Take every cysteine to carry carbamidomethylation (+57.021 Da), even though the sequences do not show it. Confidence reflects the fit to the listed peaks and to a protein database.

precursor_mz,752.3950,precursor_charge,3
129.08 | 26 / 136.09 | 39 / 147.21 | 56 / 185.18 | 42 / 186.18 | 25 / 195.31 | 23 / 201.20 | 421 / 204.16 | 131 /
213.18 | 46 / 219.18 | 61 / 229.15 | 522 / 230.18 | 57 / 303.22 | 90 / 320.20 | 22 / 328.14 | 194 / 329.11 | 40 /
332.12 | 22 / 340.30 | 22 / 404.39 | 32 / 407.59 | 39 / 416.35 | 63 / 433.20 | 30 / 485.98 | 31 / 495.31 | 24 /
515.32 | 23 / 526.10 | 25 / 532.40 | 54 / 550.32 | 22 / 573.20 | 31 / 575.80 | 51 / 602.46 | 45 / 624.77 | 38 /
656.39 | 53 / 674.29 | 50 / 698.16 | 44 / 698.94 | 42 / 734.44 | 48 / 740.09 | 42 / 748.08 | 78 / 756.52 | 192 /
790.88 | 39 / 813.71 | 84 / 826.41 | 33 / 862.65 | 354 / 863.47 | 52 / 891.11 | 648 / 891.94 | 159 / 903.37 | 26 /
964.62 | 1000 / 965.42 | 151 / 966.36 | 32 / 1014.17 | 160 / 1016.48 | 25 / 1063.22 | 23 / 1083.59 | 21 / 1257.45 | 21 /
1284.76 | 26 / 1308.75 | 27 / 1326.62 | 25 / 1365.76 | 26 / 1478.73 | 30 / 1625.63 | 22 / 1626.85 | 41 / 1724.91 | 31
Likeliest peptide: DLVFGPDARPTFSSYSVLVGK
Assignment confidence: secure, 99%
Next best: n/a
Calculated monoisotopic mass: 2254.1634 Da; Intensity explained: 70%; Backbone bonds with an ion: 13 of 20; Source protein: Titin isoform X1 (ttn.1, A0AC58GHJ4); Residues: 17569-17589
Peak annotations: y1-H2O 129.08 | imm Y 136.09 | y1 147.21 | a2 201.20 | y2 204.16 | b2 229.15 | y3 303.22 | b3 328.14 | y4 416.35 | y5 515.32 | b5 532.40 | y6 602.46 | y14++ 756.52 | y15++ 813.71 | y16++ 862.65 | y17++ 891.11 | y18++ 964.62 | y19++ 1014.17 | y12 1284.76 | y15 1626.85

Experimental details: The material is from Danio rerio. The proteins underwent trypsin digestion. Fragmentation: HCD; instrument: LTQ Orbitrap. Expect fragment mass errors of up to 0.5 m/z.